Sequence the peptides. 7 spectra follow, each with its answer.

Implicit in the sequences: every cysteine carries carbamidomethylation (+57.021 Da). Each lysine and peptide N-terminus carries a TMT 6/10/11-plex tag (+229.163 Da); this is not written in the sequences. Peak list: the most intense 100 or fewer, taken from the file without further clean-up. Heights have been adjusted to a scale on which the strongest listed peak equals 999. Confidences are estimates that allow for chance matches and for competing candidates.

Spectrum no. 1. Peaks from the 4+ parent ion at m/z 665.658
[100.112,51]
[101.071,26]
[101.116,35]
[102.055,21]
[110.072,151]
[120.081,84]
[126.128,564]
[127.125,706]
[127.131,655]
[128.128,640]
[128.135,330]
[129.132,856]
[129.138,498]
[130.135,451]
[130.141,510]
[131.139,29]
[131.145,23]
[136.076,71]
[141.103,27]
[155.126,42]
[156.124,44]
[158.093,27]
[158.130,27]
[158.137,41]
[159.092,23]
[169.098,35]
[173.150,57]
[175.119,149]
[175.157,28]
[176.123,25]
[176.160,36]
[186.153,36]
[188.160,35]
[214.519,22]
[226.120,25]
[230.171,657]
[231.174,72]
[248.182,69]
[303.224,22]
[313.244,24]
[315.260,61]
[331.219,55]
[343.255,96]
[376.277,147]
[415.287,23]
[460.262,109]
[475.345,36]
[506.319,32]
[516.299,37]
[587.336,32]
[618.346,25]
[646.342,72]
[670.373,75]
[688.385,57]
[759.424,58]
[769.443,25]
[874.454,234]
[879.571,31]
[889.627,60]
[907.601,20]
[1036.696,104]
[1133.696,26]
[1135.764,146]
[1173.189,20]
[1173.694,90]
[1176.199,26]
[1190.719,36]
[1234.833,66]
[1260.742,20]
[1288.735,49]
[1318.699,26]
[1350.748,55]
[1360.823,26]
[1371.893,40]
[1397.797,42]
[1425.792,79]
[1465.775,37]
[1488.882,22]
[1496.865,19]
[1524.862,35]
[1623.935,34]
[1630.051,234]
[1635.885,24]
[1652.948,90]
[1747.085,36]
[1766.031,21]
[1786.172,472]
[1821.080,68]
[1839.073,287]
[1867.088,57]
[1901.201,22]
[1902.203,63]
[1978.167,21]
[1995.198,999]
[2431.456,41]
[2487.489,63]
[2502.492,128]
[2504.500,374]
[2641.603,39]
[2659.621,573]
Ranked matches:
- TEWLDGKHVVFGKVK - confident
Species: Homo sapiens
Fragment annotation: 102.055 immonium E, 110.072 immonium H, 120.081 immonium F, 126.128 tag reporter, 127.125 tag reporter, 127.131 tag reporter, 128.128 tag reporter, 128.135 tag reporter, 129.132 tag reporter, 129.138 tag reporter, 130.135 tag reporter, 130.141 tag reporter, 131.139 tag reporter, 131.145 tag reporter, 159.092 immonium W, 230.171 cleaved tag, 231.174 cleaved tag isotope, 303.224 a1, 331.219 b1, 376.277 y1, 460.262 b2, 475.345 y2, 618.346 a3, 646.342 b3, 759.424 b4, 874.454 b5, 889.627 y4, 1036.696 y5, 1135.764 y6, 1234.833 y7, 1260.742 a7, 1288.735 b7, 1371.893 y8, 1397.797 a8, 1425.792 b8, 1496.865 a9, 1524.862 b9, 1623.935 b10, 1786.172 y10, 1901.201 y11, 2659.621 prec

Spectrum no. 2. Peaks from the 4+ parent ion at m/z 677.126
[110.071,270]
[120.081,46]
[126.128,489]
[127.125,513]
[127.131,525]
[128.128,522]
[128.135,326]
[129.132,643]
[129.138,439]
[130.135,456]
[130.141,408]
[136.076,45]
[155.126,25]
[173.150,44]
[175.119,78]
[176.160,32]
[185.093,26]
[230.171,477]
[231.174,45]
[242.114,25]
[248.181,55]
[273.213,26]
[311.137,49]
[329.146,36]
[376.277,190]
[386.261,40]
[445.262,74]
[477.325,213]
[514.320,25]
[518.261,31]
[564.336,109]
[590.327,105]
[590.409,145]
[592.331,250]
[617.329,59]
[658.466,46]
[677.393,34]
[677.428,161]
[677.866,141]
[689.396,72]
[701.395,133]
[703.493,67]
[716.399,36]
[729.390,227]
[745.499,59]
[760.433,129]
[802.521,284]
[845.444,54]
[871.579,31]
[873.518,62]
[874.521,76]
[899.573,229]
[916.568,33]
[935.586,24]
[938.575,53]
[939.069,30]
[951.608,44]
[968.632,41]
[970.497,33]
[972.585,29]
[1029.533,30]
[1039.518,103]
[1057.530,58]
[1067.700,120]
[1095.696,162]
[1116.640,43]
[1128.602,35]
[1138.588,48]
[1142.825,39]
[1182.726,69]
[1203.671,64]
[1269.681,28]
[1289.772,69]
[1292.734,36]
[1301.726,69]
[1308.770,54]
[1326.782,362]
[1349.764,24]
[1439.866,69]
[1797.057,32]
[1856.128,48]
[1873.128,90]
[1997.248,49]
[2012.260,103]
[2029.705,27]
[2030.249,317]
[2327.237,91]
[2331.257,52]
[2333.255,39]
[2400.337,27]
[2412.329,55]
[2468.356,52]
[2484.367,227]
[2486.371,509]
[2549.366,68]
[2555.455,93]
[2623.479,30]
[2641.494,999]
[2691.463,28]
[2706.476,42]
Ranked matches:
- GCAVVEFKM[Oxidation]EESMKK - fairly confident
Species: Homo sapiens
Fragment annotation: 120.081 immonium F, 126.128 tag reporter, 127.125 tag reporter, 127.131 tag reporter, 128.128 tag reporter, 128.135 tag reporter, 129.132 tag reporter, 129.138 tag reporter, 130.135 tag reporter, 130.141 tag reporter, 230.171 cleaved tag, 231.174 cleaved tag isotope, 376.277 y1, 518.261 b3, 617.329 b4, 716.399 b5, 845.444 b6, 951.608 y4, 1292.734 y7-CH4SO, 1349.764 b8, 1797.057 y9-CH4SO

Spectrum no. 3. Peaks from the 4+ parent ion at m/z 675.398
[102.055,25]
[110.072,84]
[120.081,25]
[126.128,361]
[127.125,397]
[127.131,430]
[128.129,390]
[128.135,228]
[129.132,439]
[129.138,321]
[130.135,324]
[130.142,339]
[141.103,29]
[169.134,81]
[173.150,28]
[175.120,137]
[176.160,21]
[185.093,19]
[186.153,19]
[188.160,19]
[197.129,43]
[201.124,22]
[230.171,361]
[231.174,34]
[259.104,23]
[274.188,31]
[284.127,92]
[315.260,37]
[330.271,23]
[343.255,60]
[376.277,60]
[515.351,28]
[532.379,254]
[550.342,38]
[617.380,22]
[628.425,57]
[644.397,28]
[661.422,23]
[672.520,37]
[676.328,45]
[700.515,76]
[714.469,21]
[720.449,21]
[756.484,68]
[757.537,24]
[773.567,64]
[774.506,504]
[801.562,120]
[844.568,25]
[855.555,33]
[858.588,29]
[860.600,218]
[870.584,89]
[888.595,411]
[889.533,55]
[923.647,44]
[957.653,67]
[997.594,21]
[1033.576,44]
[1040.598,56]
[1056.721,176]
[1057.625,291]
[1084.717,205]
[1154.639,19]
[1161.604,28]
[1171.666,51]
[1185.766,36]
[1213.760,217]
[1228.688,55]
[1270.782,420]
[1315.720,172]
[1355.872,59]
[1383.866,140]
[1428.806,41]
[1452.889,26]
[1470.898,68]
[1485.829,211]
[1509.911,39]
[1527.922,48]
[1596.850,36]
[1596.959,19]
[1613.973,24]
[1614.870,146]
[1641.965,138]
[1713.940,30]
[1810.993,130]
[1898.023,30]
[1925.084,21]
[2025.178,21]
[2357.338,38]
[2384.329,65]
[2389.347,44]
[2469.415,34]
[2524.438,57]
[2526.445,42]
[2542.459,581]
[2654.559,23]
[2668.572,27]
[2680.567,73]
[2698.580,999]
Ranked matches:
- LKTSPVEGLSGNPADLEKR - confident
Species: Homo sapiens
Fragment annotation: 102.055 immonium E, 126.128 tag reporter, 127.125 tag reporter, 127.131 tag reporter, 128.129 tag reporter, 128.135 tag reporter, 129.132 tag reporter, 129.138 tag reporter, 130.135 tag reporter, 130.142 tag reporter, 169.134 PV-CO internal, 175.120 y1, 185.093 SP internal, 197.129 PV internal, 201.124 LS internal, 230.171 cleaved tag, 231.174 cleaved tag isotope, 259.104 SGN internal, 284.127 PAD internal, 315.260 a1, 343.255 b1, 515.351 y2-NH3, 532.379 y2, 644.397 y3-NH3, 661.422 y3, 672.520 a2, 700.515 b2, 773.567 a3, 774.506 y4, 801.562 b3, 860.600 a4, 870.584 b4-H2O, 888.595 b4, 889.533 y5, 1040.598 y7-NH3, 1056.721 a6, 1057.625 y7, 1084.717 b6, 1154.639 y8-NH3, 1171.666 y8, 1185.766 a7, 1213.760 b7, 1228.688 y9, 1270.782 b8, 1315.720 y10, 1355.872 a9, 1383.866 b9, 1428.806 y11, 1452.889 b10-H2O, 1470.898 b10, 1485.829 y12, 1509.911 b11-H2O, 1527.922 b11, 1596.850 y13-H2O, 1613.973 a12, 1614.870 y13, 1641.965 b12, 1713.940 y14, 1810.993 y15, 1898.023 y16, 1925.084 b15, 2698.580 prec

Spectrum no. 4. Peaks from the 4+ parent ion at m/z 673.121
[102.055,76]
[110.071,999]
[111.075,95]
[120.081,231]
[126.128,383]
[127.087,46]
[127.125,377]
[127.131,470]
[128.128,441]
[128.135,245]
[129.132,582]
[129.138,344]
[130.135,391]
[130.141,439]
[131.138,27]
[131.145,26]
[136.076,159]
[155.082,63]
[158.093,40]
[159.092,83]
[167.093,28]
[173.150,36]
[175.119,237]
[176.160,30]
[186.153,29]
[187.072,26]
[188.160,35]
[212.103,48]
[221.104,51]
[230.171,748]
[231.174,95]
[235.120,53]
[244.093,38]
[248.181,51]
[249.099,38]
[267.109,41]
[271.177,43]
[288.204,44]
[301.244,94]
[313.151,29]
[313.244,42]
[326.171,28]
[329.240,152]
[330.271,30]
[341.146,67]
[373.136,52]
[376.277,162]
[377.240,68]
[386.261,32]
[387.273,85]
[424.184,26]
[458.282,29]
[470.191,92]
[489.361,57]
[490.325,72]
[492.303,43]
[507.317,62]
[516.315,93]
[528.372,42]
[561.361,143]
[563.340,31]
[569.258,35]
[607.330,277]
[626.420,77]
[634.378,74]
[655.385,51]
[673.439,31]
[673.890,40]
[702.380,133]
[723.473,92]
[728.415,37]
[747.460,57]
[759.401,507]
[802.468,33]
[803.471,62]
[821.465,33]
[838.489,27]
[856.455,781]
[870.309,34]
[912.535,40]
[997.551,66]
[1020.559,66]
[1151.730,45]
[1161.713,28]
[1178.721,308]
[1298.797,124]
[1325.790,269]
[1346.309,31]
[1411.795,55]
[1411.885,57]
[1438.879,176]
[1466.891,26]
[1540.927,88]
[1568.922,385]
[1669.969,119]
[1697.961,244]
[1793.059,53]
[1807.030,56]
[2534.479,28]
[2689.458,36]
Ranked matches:
- VYDLTKFLEEHPGGEEVLR - confident
Species: Homo sapiens
Fragment annotation: 102.055 immonium E, 110.071 immonium H, 111.075 immonium H isotope, 120.081 immonium F, 126.128 tag reporter, 127.087 PG-CO internal, 127.125 tag reporter, 127.131 tag reporter, 128.128 tag reporter, 128.135 tag reporter, 129.132 tag reporter, 129.138 tag reporter, 130.135 tag reporter, 130.141 tag reporter, 131.138 tag reporter, 131.145 tag reporter, 136.076 immonium Y, 155.082 PG internal, 158.093 y1-NH3, 175.119 y1, 187.072 GE internal, 212.103 PGG internal, 230.171 cleaved tag, 231.174 cleaved tag isotope, 235.120 HP internal, 244.093 GGE internal, 249.099 EH-H2O internal, 267.109 EH internal, 271.177 y2-NH3, 288.204 y2, 301.244 a1, 329.240 b1, 341.146 PGGE internal, 373.136 GGEE internal, 387.273 y3, 470.191 PGGEE internal, 492.303 b2, 516.315 y4, 569.258 PGGEEV internal, 607.330 b3, 702.380 y6, 747.460 KFLE internal, 759.401 y7, 821.465 b5, 856.455 y8, 1178.721 b6, 1325.790 b7, 1438.879 b8, 2689.458 prec

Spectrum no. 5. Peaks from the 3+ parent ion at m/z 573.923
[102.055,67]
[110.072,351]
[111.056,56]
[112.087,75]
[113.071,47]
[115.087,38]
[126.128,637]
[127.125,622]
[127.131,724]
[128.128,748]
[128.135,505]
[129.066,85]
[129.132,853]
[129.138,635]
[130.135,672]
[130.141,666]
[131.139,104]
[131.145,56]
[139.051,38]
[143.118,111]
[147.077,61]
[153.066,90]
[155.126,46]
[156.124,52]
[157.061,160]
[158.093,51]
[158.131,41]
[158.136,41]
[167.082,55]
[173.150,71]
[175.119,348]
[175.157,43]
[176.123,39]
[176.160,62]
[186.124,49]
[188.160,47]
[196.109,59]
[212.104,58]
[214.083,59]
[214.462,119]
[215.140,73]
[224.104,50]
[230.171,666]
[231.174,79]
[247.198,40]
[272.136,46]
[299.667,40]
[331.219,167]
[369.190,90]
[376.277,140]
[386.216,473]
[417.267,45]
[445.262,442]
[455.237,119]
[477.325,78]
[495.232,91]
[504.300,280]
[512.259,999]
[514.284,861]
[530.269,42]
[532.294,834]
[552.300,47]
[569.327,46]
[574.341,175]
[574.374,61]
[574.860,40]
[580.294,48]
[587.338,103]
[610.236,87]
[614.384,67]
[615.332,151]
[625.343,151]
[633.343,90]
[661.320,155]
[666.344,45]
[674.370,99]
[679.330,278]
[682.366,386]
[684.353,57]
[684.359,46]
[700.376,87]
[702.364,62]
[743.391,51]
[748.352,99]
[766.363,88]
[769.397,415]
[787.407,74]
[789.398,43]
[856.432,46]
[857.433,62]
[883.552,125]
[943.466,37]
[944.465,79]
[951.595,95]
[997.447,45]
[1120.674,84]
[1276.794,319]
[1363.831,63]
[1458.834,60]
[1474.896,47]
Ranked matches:
- TNSM[Oxidation]SSSGLGS[Phospho]PNR - confident
Species: Homo sapiens
Fragment annotation: 112.087 immonium R-NH3, 126.128 tag reporter, 127.125 tag reporter, 127.131 tag reporter, 128.128 tag reporter, 128.135 tag reporter, 129.132 tag reporter, 129.138 tag reporter, 130.135 tag reporter, 130.141 tag reporter, 131.139 tag reporter, 131.145 tag reporter, 158.093 y1-NH3, 175.119 y1, 176.123 y1 isotope, 212.104 PN internal, 230.171 cleaved tag, 231.174 cleaved tag isotope, 272.136 y2-NH3, 331.219 b1, 369.190 y3-NH3, 386.216 y3, 417.267 a2, 445.262 b2, 455.237 y4-H3PO4, 504.300 a3, 512.259 y5-H3PO4, 514.284 b3-H2O, 532.294 b3, 610.236 y5, 615.332 b4-CH4SO, 625.343 y6-H3PO4, 661.320 b4-H2O, 679.330 b4, 682.366 y7-H3PO4, 702.364 b5-CH4SO, 748.352 b5-H2O, 766.363 b5, 769.397 y8-H3PO4, 789.398 b6-CH4SO, 856.432 y9-H3PO4, 943.466 y10-H3PO4, 997.447 b8

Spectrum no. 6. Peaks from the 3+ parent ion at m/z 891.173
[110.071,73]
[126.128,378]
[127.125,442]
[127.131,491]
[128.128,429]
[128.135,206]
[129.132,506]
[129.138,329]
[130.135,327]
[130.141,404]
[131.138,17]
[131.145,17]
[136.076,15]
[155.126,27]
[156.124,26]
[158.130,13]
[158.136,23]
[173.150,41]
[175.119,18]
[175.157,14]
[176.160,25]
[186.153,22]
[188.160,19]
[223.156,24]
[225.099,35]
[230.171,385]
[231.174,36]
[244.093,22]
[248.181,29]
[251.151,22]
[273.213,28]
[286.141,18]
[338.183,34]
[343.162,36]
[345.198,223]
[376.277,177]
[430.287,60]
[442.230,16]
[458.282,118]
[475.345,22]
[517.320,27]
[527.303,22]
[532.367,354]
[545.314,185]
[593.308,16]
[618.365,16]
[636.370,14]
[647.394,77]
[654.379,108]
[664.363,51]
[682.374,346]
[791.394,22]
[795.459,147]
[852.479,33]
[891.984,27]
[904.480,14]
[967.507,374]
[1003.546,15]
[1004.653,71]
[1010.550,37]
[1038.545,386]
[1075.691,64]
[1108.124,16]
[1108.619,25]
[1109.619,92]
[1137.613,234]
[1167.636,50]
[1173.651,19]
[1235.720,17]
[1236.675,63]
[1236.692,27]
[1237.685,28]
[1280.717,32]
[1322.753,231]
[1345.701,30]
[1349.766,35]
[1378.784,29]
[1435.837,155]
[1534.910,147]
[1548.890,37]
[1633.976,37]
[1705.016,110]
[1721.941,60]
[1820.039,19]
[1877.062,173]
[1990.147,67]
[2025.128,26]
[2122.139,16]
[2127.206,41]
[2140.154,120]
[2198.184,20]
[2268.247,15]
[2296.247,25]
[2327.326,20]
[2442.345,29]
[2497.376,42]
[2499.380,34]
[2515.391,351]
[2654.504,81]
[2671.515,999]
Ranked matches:
- DLSHIGDAVVISCAKDGVK - confident
Species: Homo sapiens
Fragment annotation: 110.071 immonium H, 126.128 tag reporter, 127.125 tag reporter, 127.131 tag reporter, 128.128 tag reporter, 128.135 tag reporter, 129.132 tag reporter, 129.138 tag reporter, 130.135 tag reporter, 130.141 tag reporter, 131.138 tag reporter, 131.145 tag reporter, 223.156 HI-CO internal, 225.099 SH internal, 230.171 cleaved tag, 231.174 cleaved tag isotope, 244.093 GDA internal, 251.151 HI internal, 286.141 IGD internal, 338.183 LSH internal, 343.162 GDAV internal, 345.198 b1, 376.277 y1, 430.287 a2, 458.282 b2, 475.345 y2, 517.320 a3, 527.303 b3-H2O, 532.367 y3, 545.314 b3, 618.365 y7 2+, 647.394 y4, 654.379 a4, 664.363 b4-H2O, 682.374 b4, 795.459 b5, 852.479 b6, 967.507 b7, 1004.653 y5, 1010.550 a8, 1038.545 b8, 1075.691 y6, 1109.619 a9, 1137.613 b9, 1235.720 y7, 1236.675 b10, 1237.685 b10 isotope, 1322.753 y8, 1349.766 b11, 1435.837 y9, 1534.910 y10, 1633.976 y11, 1705.016 y12, 1820.039 y13, 1877.062 y14, 1990.147 y15, 2025.128 b15, 2122.139 b16-H2O, 2127.206 y16, 2140.154 b16, 2268.247 a18, 2296.247 b18, 2327.326 y18, 2671.515 prec

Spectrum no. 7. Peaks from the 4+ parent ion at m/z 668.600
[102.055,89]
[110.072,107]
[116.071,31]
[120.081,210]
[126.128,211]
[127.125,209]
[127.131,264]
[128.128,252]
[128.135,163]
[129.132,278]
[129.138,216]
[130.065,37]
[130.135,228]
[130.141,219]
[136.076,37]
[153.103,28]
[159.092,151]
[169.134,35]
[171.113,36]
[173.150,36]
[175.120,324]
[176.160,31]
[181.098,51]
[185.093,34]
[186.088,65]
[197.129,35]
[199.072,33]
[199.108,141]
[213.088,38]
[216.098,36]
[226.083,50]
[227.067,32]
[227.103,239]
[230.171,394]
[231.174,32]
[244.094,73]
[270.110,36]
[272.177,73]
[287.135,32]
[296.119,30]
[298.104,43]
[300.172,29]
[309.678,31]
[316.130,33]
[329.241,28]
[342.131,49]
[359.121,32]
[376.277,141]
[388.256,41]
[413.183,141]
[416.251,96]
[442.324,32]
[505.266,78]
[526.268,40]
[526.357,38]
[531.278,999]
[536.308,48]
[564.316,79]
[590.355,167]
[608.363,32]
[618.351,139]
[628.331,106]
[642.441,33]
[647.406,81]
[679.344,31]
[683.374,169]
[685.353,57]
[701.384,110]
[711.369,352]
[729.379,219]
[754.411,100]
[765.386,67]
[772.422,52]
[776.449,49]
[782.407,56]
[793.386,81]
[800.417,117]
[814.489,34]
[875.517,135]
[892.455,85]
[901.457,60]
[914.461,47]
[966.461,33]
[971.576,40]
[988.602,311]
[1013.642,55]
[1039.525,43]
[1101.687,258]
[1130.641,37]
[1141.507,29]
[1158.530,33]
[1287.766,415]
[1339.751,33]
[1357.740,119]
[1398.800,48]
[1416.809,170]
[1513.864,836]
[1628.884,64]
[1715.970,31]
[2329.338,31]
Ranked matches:
- WDPTANEDPEWILVEKDR - confident
Species: Homo sapiens
Fragment annotation: 102.055 immonium E, 126.128 tag reporter, 127.125 tag reporter, 127.131 tag reporter, 128.128 tag reporter, 128.135 tag reporter, 129.132 tag reporter, 129.138 tag reporter, 130.135 tag reporter, 130.141 tag reporter, 159.092 immonium W, 171.113 PT-CO internal, 175.120 y1, 181.098 PT-H2O internal, 185.093 DP-CO internal, 186.088 AN internal, 199.108 PT internal, 213.088 DP internal, 216.098 NE-CO internal, 226.083 NE-H2O internal, 227.103 PE internal, 230.171 cleaved tag, 231.174 cleaved tag isotope, 244.094 NE internal, 272.177 WI-CO internal, 287.135 TAN internal, 300.172 WI internal, 316.130 EW internal, 342.131 EDP internal, 359.121 NED internal, 388.256 a1, 413.183 PEW internal, 416.251 b1, 526.268 PEWI internal, 531.278 b2, 628.331 b3, 647.406 y3, 701.384 a4, 711.369 b4-H2O, 729.379 b4, 772.422 a5, 776.449 y4, 782.407 b5-H2O, 800.417 b5, 875.517 y5, 914.461 b6, 971.576 y6-NH3, 988.602 y6, 1101.687 y7, 1141.507 b8-NH3, 1158.530 b8, 1287.766 y8, 1398.800 y9-H2O, 1416.809 y9, 1513.864 y10, 1628.884 y11

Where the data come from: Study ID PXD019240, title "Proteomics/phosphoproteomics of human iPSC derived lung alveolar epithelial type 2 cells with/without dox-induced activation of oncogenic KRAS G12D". Source organism: Homo sapiens. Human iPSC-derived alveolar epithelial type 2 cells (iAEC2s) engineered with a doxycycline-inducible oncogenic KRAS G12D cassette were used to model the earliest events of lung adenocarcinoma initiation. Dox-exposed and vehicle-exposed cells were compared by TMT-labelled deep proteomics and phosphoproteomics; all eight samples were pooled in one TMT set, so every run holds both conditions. Protein digestion was performed with trypsin. The spectra were recorded on Q Exactive HF-X. Where isotope peaks gave a fragment's charge, it was converted to its singly charged m/z.